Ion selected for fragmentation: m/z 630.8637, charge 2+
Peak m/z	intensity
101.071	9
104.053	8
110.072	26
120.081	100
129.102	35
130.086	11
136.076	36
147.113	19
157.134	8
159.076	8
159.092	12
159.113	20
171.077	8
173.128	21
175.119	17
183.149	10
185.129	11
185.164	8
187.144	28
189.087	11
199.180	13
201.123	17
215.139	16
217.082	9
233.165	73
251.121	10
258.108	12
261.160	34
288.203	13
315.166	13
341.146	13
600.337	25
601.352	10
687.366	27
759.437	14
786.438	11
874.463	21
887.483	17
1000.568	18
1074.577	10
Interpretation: FILTVSPDQLK [0.99]
Elemental formula: C59H97N13O17; Precursor error: +0.2 ppm; Bond coverage: 6 of 10; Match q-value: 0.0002; Protein match: Protein rogdi (rogdi, Q9VVE2); Taxon: Drosophila melanogaster; Residues whose order the peaks leave open: F1-I2, P7-L10
Assigned peaks: imm Q 101.071, imm F 120.081, y1-H2O 129.102, y1-NH3 130.086, y1 147.113, internal-TV-CO 173.128, internal-LT-CO 187.144, internal-TV 201.123, internal-LT 215.139, a2 233.165, b2 261.160, internal-PDQ 341.146, y5 600.337, y6 687.366, y7 786.438, y8 887.483, y9 1000.568

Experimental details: The sample was obtained from Drosophila melanogaster. The proteins were cleaved with trypsin. Fragmentation: HCD; instrument: Q Exactive.